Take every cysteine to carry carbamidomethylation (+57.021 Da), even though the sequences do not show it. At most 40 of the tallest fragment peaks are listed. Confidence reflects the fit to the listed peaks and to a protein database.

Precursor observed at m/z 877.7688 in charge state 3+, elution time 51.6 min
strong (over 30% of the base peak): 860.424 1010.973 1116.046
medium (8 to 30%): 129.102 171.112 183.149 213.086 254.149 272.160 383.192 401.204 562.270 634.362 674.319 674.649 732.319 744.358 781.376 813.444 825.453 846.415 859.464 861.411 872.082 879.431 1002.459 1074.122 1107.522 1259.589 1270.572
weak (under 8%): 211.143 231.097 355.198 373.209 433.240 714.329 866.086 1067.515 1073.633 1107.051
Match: LGTEPLPSETAHKYSNMNVEANTK, high
Formula: C112H179N31O40S
Mass error: +7.6 ppm
Cleavages seen: 9 of 23
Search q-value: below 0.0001
Order taken from the database: P7-K13, S15-E20, A21-K24
Assignments: 129.102 y1-H2O, 171.112 b2, 183.149 int PL-CO, 211.143 int PL, 213.086 int TE-H2O, 231.097 int TE, 254.149 b3-H2O, 272.160 b3, 373.209 a4, 383.192 b4-H2O, 401.204 b4, 433.240 y4, 872.082 p-NH3+++, 1002.459 y9-H2O, 1010.973 y18++, 1067.515 y19++, 1107.522 y10, 1116.046 y20++, 1259.589 y23++, 1270.572 y11

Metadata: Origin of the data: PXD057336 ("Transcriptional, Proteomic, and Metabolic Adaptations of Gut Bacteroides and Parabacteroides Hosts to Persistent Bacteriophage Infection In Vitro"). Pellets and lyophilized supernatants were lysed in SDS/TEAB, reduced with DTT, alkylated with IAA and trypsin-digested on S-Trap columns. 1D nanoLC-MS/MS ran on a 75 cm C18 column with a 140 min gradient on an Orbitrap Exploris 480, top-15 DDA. Digest: trypsin. Instrument used: Orbitrap Exploris 480. Fragmentation used: HCD.